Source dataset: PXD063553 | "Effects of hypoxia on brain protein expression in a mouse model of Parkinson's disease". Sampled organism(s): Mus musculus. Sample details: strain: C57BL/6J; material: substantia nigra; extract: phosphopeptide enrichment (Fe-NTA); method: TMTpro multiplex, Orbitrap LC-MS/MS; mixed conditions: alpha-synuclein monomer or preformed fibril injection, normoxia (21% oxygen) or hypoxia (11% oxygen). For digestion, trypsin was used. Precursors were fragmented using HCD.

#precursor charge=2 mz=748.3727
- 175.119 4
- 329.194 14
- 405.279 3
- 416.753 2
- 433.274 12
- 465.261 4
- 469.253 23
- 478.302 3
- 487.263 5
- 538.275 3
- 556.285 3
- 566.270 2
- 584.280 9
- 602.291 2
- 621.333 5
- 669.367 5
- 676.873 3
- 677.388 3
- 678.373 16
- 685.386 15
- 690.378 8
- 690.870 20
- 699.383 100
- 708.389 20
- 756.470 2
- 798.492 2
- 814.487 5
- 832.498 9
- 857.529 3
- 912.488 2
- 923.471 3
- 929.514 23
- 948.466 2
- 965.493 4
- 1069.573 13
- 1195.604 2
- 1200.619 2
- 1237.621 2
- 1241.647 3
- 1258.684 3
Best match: [+304.2071]-QPQRDAS[+79.9663]PGR
Match confidence: very strong, 99%
Molecular formula: C52[13C]7H100N19[15N]2O22P | Calculated mass: 1494.7265 Da | Precursor error: +2.9 ppm | Bonds covered: 5 of 9 | Protein match: Synapsin-1 (Syn1, O88935) | Location: 421-430 | Precursor neutral mass: 1494.731 Da | Order not fixed by the main ion series: P2-R4, A6-S7, P8-G9
Fragment annotation: y1 at 175.119, y3 at 329.194, b1 at 433.274, b4 at 814.487, b5 at 929.514, b5²⁺ at 465.261, b7²⁺ at 584.280, y5-H3PO4 at 469.253, y9-H3PO4 at 965.493, b5-NH3 at 912.488, b7-H3PO4 at 1069.573, a1 at 405.279, prec-H3PO4²⁺ at 699.383